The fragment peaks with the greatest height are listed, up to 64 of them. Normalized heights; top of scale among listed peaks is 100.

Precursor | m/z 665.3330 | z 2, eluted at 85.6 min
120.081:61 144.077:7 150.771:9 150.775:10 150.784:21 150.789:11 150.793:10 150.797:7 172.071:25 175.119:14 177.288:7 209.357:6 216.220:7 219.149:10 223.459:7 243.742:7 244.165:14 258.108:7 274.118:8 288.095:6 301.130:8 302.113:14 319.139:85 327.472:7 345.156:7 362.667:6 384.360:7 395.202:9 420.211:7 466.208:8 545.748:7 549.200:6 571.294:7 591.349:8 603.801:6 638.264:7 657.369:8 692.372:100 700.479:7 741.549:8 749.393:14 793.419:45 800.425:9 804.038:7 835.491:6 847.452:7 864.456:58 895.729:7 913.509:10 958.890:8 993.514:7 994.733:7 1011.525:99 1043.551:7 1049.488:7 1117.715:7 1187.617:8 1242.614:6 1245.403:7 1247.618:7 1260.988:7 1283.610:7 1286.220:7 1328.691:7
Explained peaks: imm. F at 120.081, a2 at 144.077, b2 at 172.071, y1 at 175.119, b3-H2O at 301.130, b3-NH3 at 302.113, b3 at 319.139, y3 at 395.202, b4 at 466.208, y6 at 692.372, y7 at 793.419, y8 at 864.456, y9-H2O at 993.514, y9 at 1011.525
Candidate peptides:
1. NGFFATPTVYGR (0.99)
Mods: none; Chemical formula: C62H88N16O17; Mass error: +0.1 ppm; Cleavages seen: 7 of 11; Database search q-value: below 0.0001; Order not shown by the fragments: N1-G2, P7-V9, Y10-G11

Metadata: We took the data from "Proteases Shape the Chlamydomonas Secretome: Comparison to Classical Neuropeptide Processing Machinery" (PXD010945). Derived from Chlamydomonas reinhardtii. Soluble secretome of mating Chlamydomonas reinhardtii gametes (plus and minus mixed) was analysed to find proteases and cleaved extracellular matrix proteins such as pherophorins. Proteins were fractionated by SDS-PAGE gel slices and identified by LC-MS/MS. Runs are replicate secretome preparations without a comparison between conditions. Sample details: material: soluble secretome of mating gametes; extract: SDS-PAGE gel slice, tryptic digest. The proteins had been digested by trypsin. Acquired on Orbitrap Fusion.